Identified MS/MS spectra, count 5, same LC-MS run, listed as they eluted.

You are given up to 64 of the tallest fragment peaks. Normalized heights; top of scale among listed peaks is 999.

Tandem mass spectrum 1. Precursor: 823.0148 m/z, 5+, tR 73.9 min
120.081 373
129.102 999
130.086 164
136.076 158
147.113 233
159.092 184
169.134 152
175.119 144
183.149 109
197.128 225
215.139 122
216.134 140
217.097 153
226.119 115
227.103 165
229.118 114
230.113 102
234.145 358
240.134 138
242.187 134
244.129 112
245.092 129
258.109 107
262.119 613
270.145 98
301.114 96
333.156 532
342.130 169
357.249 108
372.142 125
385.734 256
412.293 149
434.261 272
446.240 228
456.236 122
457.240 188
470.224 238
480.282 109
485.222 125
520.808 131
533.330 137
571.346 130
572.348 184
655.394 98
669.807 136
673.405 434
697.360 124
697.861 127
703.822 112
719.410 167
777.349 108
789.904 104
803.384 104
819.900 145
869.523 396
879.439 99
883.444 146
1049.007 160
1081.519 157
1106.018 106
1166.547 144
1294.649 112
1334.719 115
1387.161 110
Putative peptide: FNALKVPVPEDKYTAQVDAEEKEDVKSC[Carbamidomethyl]AEWVSLSK via the M+1 peak (90%)
Protein: ATP synthase peripheral stalk subunit d, mitochondrial (ATP5PD, O75947)
Protein's organism: Homo sapiens
Assignments:
y1 147.113
y2 234.145
y4 434.261
y5 533.330
y6 719.410
y10 1166.547
y11 1294.649
y12²⁺ 697.360
y15²⁺ 883.444
b2 262.119
b3 333.156
b4 446.240
b6 673.405
b7²⁺ 385.734
b8 869.523
y1-H2O 129.102
y1-NH3 130.086
y2-H2O 216.134
b2-NH3 245.092
b6-H2O 655.394
internal VP-CO 169.134
internal VP 197.128
internal PE 227.103
internal LK 242.187
internal DK 244.129
internal PED 342.130
internal ALKV 412.293
internal PEDK 470.224
immonium F 120.081
immonium Y 136.076
immonium W 159.092
y12²⁺ M+1 697.861

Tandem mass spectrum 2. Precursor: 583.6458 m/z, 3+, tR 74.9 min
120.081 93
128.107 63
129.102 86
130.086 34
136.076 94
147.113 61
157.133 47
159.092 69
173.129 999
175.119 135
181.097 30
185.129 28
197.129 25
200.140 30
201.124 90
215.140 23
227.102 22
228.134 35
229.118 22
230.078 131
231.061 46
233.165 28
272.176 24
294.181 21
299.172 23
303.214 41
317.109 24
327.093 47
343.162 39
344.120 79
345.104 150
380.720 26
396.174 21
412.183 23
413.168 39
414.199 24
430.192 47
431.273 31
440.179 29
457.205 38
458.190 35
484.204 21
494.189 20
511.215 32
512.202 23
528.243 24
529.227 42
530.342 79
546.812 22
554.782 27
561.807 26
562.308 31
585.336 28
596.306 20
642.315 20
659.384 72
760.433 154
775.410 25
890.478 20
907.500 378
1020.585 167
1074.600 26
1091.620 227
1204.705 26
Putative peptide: SINDN[Deamidated]IAIFTEVQKR (85%) or SINDNIAIFTEVQKR via the M+1 peak (10%)
Protein: Cytoskeleton-associated protein 4 (CKAP4, Q07065)
Protein's organism: Homo sapiens
Assignments for the first candidate:
y1 175.119
y2 303.214
y3 431.273
y4 530.342
y5 659.384
y6 760.433
y6²⁺ 380.720
y7 907.500
y8 1020.585
y9 1091.620
y10 1204.705
b2 201.124
b4 430.192
y7-NH3 890.478
y9-NH3 1074.600
b4-H2O 412.183
b4-NH3 413.168
a2 173.129
internal IA-CO 157.133
internal IA 185.129
internal IN-CO 200.140
internal IN 228.134
internal N[Deamidated]I 229.118
internal ND 230.078
internal DN[Deamidated] 231.061
internal IND 343.162
internal NDN[Deamidated] 345.104
internal INDN[Deamidated] 458.190
immonium F 120.081

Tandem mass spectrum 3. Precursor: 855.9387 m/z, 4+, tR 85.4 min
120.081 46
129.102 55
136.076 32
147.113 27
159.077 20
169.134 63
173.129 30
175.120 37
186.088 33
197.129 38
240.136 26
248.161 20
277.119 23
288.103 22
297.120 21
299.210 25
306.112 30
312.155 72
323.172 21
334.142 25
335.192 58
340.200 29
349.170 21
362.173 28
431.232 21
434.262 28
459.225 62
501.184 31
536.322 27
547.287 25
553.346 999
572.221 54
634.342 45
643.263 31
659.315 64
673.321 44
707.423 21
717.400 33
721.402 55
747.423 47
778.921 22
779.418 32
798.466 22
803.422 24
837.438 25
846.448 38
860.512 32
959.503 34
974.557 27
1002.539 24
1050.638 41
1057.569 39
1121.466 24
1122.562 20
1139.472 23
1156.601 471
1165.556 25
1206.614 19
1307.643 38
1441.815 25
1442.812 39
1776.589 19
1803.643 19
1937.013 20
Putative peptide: GTM[Oxidation]LGKIEFEGQPVDFVDPNKQNLIAEVSTK (99%)
Protein: Carbamoyl-phosphate synthase [ammonia], mitochondrial (CPS1, P31327)
Protein's organism: Homo sapiens
Assignments:
y1 147.113
y2 248.161
y3 335.192
y4 434.262
y6 634.342
y7 747.423
y8 860.512
y9 974.557
y13 1441.815
y13²⁺ 721.402
y14²⁺ 778.921
y17²⁺ 959.503
y19²⁺ 1057.569
b2 159.077
b3 306.112
b7 717.400
b8 846.448
b10 1122.562
b12 1307.643
y1-H2O 129.102
b3-H2O 288.103
internal LGK 299.210
internal PVD 312.155
internal FEG 334.142
internal PNK 340.200
internal TM[Oxidation]L 362.173
internal PVDF 459.225
internal PVDFVD 673.321
immonium F 120.081
y14²⁺ M+1 779.418
y13 M+1 1442.812

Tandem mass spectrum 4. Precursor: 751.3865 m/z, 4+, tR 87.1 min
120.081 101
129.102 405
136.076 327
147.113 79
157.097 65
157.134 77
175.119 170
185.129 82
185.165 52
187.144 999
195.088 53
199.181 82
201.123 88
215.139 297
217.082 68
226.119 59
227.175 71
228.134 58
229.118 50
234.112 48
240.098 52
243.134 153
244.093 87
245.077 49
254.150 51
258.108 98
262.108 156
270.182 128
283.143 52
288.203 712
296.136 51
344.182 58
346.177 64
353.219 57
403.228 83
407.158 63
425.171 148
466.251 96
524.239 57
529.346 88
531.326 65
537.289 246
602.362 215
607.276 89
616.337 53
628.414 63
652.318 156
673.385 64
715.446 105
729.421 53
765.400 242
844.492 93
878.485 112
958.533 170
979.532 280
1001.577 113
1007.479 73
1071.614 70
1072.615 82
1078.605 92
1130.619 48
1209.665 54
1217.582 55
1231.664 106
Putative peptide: TLEQTGHVSSENKYQDILNEIAKDIR via the M+1 peak (90%)
Protein: Ras GTPase-activating-like protein IQGAP2 (IQGAP2, Q13576)
Protein's organism: Homo sapiens
Assignments:
y1 175.119
y2 288.203
y3 403.228
y4 531.326
y5 602.362
y6 715.446
y7 844.492
y8 958.533
y9 1071.614
b2 215.139
b3 344.182
a2 187.144
internal IA-CO 157.134
internal IA 185.129
internal GH 195.088
internal IL-CO 199.181
internal DI-CO 201.123
internal SE 217.082
internal IL 227.175
internal LN 228.134
internal DI 229.118
internal EQ-H2O 240.098
internal LE 243.134
internal EN 244.093
internal EQ 258.108
internal TGH 296.136
internal YQD 407.158
immonium Y 136.076
y9 M+1 1072.615

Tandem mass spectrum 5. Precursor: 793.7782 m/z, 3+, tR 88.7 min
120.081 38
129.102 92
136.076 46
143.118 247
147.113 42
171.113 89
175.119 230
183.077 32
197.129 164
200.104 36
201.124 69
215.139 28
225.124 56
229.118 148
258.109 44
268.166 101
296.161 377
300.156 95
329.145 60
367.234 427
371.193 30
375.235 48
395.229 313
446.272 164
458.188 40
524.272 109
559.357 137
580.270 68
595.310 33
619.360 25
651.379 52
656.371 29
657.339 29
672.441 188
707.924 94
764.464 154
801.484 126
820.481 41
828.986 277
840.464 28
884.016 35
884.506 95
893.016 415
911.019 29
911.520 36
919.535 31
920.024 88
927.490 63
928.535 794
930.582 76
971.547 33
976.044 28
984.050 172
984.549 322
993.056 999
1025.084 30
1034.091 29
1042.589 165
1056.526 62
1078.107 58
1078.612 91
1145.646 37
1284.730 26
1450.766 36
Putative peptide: [Gln->pyro-Glu]-QIAVEAQEILRTDKELIATVR (99%)
Protein: Flotillin-2 (FLOT2, Q14254)
Protein's organism: Homo sapiens
Assignments:
y1 175.119
y3 375.235
y4 446.272
y5 559.357
y6 672.441
y7 801.484
y10 1145.646
y11²⁺ 651.379
y12²⁺ 707.924
y13²⁺ 764.464
y14²⁺ 828.986
y15²⁺ 893.016
y16²⁺ 928.535
y17²⁺ 993.056
y18²⁺ 1042.589
y19²⁺ 1078.107
b2 225.124
b3 296.161
b4 395.229
b5 524.272
b6 595.310
b13 1450.766
y11-NH3 1284.730
y14-NH3²⁺ 820.481
y15-H2O²⁺ 884.016
y15-NH3²⁺ 884.506
y16-H2O²⁺ 919.535
y16-NH3²⁺ 920.024
y17-H2O²⁺ 984.050
y17-NH3²⁺ 984.549
a2 197.129
a3 268.166
a4 367.234
internal AV-CO 143.118
internal AV 171.113
internal AQ 200.104
internal TV 201.124
internal VE 229.118
internal QE 258.109
internal AVE 300.156
internal EAQ 329.145
internal QEI 371.193
internal EAQE 458.188
y19²⁺ M+1 1078.612

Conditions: The sample originates from Homo sapiens. Sample details: clinical group: histologically normal; time: fetal; material: liver; extract: basic reversed-phase peptide fractionation; method: basic reversed-phase fractionation, LTQ Orbitrap Elite; fraction: 22. Protease used: trypsin. Acquired with HCD fragmentation.